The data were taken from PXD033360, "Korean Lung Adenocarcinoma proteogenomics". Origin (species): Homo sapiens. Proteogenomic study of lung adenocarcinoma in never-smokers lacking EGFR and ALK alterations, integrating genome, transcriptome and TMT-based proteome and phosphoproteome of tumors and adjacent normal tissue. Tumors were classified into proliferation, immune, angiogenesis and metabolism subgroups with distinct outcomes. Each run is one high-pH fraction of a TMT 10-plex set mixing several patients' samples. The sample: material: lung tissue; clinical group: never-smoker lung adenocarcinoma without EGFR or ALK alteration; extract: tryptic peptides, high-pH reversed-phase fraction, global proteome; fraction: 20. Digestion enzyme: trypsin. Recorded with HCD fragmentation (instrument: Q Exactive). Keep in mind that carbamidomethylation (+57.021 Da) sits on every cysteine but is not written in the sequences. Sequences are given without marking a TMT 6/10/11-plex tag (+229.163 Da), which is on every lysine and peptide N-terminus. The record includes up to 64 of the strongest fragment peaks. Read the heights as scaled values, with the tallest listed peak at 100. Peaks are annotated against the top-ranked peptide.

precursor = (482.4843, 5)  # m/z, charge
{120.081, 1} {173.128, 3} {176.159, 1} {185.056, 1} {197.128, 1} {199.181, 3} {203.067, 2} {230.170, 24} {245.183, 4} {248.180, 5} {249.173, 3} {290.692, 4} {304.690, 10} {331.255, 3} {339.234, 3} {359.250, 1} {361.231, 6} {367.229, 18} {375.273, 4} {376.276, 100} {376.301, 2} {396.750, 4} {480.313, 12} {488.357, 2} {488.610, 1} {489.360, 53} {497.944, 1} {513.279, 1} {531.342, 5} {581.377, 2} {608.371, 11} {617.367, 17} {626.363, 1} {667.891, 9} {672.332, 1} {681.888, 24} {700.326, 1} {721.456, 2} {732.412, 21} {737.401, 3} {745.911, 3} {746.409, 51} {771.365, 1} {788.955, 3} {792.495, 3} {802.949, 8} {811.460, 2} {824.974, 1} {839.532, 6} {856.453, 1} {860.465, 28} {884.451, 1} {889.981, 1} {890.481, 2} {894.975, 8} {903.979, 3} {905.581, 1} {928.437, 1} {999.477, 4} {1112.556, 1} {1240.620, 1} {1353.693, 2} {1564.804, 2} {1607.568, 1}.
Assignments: 376.276 -> y1, 489.360 -> y2, 245.183 -> y2²⁺, 367.229 -> b1, 480.313 -> b2, 608.371 -> b3, 304.690 -> b3²⁺, 721.456 -> b4, 361.231 -> b4²⁺, 792.495 -> b5, 396.750 -> b5²⁺, 905.581 -> b6, 531.342 -> b7²⁺, 617.367 -> b9²⁺, 681.888 -> b10²⁺, 746.409 -> b11²⁺, 497.944 -> b11³⁺, 802.949 -> b12²⁺, 860.465 -> b13²⁺, 903.979 -> b14²⁺, 359.250 -> y1-NH3, 737.401 -> b11-H2O²⁺, 894.975 -> b14-H2O²⁺, 339.234 -> a1, 185.056 -> int DS-H2O, 203.067 -> int DS, 230.170 -> whole tag
Candidate peptides: {"HLQLAIRGDEELDSLIK": 0.99}
Calculated mass: 2407.3841 Da
Mass error: +0.4 ppm
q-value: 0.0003